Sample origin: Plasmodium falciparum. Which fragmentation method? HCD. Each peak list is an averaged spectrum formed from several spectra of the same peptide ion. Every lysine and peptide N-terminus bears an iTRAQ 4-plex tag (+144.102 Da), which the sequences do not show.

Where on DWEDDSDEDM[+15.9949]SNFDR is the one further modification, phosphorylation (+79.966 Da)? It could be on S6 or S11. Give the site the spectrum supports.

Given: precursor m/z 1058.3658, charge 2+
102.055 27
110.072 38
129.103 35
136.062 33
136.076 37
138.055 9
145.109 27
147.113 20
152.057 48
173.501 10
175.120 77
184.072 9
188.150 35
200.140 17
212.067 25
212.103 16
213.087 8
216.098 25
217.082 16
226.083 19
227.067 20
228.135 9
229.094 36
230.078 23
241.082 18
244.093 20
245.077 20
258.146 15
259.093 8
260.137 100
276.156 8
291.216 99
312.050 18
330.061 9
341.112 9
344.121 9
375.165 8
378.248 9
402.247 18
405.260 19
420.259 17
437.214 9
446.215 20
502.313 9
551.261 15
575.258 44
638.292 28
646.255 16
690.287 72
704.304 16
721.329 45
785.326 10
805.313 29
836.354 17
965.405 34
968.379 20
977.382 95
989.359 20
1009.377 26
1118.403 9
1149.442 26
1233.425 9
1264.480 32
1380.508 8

When tested against y5 at 638.292 and y6 at 785.326, the placement at S6 holds and the placement at S11 does not. It is on S6, making the peptide DWEDDS[+79.9663]DEDM[+15.9949]SNFDR.

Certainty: confident
Marked peaks:
- y1, 175.12
- y3, 437.21
- y4, 551.26
- y5, 638.29
- y6, 785.33
- b1, 260.14
- b2, 446.22
- b3, 575.26
- b4, 690.29
- b5, 805.31
- y6-CH4SO, 721.33
- y7-CH4SO, 836.35
- y8-CH4SO, 965.41
- b7-H3PO4, 989.36
- b8-H3PO4, 1118.40
- b9-H3PO4, 1233.43
- precursor-H3PO4(2+), 1009.38
- immonium E, 102.06
- intact tag, 145.11